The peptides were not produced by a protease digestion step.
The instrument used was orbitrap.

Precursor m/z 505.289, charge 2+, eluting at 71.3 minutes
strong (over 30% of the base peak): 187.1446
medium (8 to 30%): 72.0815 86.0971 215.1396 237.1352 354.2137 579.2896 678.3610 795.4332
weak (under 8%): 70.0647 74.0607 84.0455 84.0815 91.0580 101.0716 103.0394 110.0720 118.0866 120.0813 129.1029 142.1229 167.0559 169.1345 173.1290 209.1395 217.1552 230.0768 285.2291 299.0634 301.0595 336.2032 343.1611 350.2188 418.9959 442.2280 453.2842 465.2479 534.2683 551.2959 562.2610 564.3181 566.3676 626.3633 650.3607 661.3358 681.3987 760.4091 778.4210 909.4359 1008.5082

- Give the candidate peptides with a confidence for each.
  TINDIVHVV, 0.99

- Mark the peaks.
  y1: 118.0866
y2: 217.1552
y3: 354.2137
y4: 453.2842
y5: 566.3676
y6: 681.3987
y7: 795.4332
b2: 215.1396
y3-H2O: 336.2032
a1: 74.0607
a2: 187.1446
internal VH-CO: 209.1395
internal ND: 230.0768
internal VH: 237.1352
internal IND: 343.1611
internal IVH: 350.2188
internal NDIV: 442.2280
internal DIVH: 465.2479
immonium V: 72.0815
immonium L/I: 86.0971
immonium H: 110.0720

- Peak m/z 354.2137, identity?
  m/z 354.2137, ion y3, the last 3 residues (HVV), charge 1+.

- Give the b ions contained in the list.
  b2.